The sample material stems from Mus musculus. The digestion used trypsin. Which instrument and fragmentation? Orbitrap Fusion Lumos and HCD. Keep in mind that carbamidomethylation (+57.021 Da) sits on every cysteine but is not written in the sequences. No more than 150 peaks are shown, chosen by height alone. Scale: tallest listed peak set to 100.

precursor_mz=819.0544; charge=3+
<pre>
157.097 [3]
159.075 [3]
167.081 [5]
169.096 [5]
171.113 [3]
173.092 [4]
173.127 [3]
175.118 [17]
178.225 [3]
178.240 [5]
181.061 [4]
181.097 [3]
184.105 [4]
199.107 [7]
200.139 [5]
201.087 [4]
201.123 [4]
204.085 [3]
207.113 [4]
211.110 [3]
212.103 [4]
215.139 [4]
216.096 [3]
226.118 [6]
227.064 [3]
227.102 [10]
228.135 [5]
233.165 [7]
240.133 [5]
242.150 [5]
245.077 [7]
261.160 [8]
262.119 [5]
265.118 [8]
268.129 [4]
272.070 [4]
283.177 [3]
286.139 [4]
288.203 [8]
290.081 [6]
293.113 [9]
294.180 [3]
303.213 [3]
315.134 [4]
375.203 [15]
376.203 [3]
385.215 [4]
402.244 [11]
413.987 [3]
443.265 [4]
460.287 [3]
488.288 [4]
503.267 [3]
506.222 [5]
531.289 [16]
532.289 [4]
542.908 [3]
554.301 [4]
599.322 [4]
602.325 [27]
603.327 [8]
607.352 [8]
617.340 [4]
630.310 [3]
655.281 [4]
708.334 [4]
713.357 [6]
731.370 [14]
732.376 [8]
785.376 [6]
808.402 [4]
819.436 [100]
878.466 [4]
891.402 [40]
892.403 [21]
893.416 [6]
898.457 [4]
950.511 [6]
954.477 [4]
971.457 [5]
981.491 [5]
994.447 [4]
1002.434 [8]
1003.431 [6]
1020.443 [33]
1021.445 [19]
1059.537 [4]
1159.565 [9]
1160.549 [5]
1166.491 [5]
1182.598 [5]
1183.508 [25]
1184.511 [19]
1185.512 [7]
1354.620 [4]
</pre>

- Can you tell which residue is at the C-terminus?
  Arginine, i.e. R.

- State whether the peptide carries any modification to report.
  No, none.

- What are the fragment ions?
  171.113 int GL; 173.092 int EA-CO; 175.118 y1; 200.139 int NI-CO; 201.087 int EA; 227.064 int ED-H2O; 228.135 int NI; 233.165 a2; 242.150 int IQ; 245.077 int ED; 261.160 b2; 262.119 int FN; 265.118 int YE-CO; 272.070 int EC-H2O; 288.203 y2; 290.081 int EC; 293.113 int YE; 375.203 b3; 376.203 b3 13C; 385.215 y3-NH3; 402.244 y3; 488.288 b4; 531.289 y4; 532.289 y4 13C; 599.322 b5-NH3; 602.325 y5; 603.327 y5 13C; 713.357 y6-H2O; 731.370 y6; 732.376 y6 13C; 891.402 y7; 892.403 y7 13C; 1002.434 y8-H2O; 1003.431 y8-H2O 13C; 1020.443 y8; 1021.445 y8 13C; 1159.565 b10; 1166.491 y9-NH3; 1183.508 y9; 1184.511 y9 13C; 1185.512 y9 13C2

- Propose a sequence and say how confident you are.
  1. IFNIQLEDEGLYECEAENIR (confidence 99%)

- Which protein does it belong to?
  Contactin-1 (Cntn1, P12960), residues 297 to 316.

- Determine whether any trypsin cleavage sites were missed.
  No missed sites.

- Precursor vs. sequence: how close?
  Compared with the calculated m/z (819.0530), the error amounts to +1.7 ppm.